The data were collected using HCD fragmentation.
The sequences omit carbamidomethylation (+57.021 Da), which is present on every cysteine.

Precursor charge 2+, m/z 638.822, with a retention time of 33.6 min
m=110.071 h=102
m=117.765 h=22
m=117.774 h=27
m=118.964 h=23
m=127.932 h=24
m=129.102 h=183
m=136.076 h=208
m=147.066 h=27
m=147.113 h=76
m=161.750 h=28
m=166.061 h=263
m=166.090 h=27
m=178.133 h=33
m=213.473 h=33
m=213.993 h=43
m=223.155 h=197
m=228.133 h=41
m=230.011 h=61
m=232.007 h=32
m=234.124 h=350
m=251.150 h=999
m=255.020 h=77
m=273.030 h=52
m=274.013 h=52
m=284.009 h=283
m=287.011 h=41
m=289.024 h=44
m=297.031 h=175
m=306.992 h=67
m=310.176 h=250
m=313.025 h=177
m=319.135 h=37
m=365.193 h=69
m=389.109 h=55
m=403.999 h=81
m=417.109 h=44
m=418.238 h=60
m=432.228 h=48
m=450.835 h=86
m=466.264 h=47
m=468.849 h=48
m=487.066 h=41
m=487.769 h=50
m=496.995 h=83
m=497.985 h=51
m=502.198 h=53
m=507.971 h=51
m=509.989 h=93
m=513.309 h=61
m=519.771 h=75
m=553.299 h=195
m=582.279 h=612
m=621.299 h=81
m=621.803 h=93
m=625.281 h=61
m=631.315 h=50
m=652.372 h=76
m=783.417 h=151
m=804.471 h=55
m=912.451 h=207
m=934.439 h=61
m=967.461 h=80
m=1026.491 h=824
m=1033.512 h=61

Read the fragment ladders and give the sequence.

In neutral form, the 2+ precursor at m/z 638.822 has a mass of 1275.629 Da.

With water plus a proton (19.018) as the starting point, the y ladder from the C-terminus reads:
y1 147.113: +128.095 = K
y2 310.176: +163.063 = Y
y(n) 466.264: +156.088 = maybe R, or G + V; order not shown
y(n) 553.299: +87.035 = S
y(n) 652.372: +99.073 = V
y(n) 783.417: +131.045 = M
y(n) 912.451: +129.034 = E
y(n) 1026.491: +114.040 = N
MH+ - last y ion: 250.15 = maybe H + L/I; order not shown

b ions: N-terminus first, starting mass one proton (1.007):
b2 251.150: +250.143 = maybe H + L/I; order not shown
b3 365.193: +114.043 = N
b5 625.281: +260.088 = maybe E + M; order not shown
b(n) 967.461: +342.180 = maybe R + W; order not shown
Step from the final b ion to the whole peptide (MH+ - H2O): 291.17 = maybe K + Y; order not shown

What the steps support is <gap 250.143>NEMVS<gap 156.088>YK; they leave the rest open.

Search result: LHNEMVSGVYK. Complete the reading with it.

Gap 250.143 -> LH (250.143)
Gap 156.088 -> GV (156.090)
Whole peptide: calculated 1275.628 Da, measured 1275.629.

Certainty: secure
What each peak is: 251.150 b2+, 1026.491 y9+, 582.279 y10++, 310.176 y2+, 136.076 imm(Y), 912.451 y8+, 223.155 a2+, 553.299 y5+, 129.102 y1-H2O+, 783.417 y7+, 110.071 imm(H), 967.461 b9+, 652.372 y6+, 147.113 y1+, 365.193 b3+, 625.281 b5+, 466.264 y4+